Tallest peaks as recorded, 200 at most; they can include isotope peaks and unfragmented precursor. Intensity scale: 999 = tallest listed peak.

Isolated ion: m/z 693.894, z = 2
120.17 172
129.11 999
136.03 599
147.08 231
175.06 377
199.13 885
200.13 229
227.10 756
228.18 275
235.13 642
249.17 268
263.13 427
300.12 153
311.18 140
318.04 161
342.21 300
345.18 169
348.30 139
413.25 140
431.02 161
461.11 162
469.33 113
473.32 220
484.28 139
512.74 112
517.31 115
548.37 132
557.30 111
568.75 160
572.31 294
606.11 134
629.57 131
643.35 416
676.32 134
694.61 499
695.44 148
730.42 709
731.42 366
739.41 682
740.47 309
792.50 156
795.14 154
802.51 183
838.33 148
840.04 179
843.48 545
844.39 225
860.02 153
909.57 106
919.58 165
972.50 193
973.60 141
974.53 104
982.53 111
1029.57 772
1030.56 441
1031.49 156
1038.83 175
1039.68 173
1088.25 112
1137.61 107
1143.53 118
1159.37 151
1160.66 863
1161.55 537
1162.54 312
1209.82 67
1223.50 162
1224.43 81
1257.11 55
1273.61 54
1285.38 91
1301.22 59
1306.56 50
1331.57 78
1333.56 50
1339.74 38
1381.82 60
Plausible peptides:
#1 LLMGELSAVQGIR (99%)
Modified residues: none; Elemental formula: C60H107N17O18S; Calculated monoisotopic mass: 1385.7701 Da; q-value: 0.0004; Observed mass: 1385.773 Da; Residues whose order the peaks leave open: G11-I12
Annotation:
| m/z | ion |
|---|---|
| 175.06 | y1 |
| 345.18 | y3 |
| 473.32 | y4 |
| 572.31 | y5 |
| 643.35 | y6 |
| 730.42 | y7 |
| 843.48 | y8 |
| 972.50 | y9 |
| 1029.57 | y10 |
| 1160.66 | y11 |
| 1273.61 | y12 |
| 227.10 | b2 |
| 1143.53 | y11-NH3 |
| 199.13 | a2 |
| 731.42 | y7 13C |
| 844.39 | y8 13C |
| 973.60 | y9 13C |
| 1030.56 | y10 13C |
| 1161.55 | y11 13C |

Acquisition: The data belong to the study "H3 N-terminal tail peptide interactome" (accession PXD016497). The specimen is from Xenopus laevis. Sample conditions: material: egg extract; extract: biotinylated H3.3 N-terminal tail peptide pull-down, streptavidin beads. The proteins underwent trypsin digestion. Fragmentation by HCD; spectra measured on Orbitrap Fusion. Fragments were measured at unit resolution, so match them within 0.5 m/z.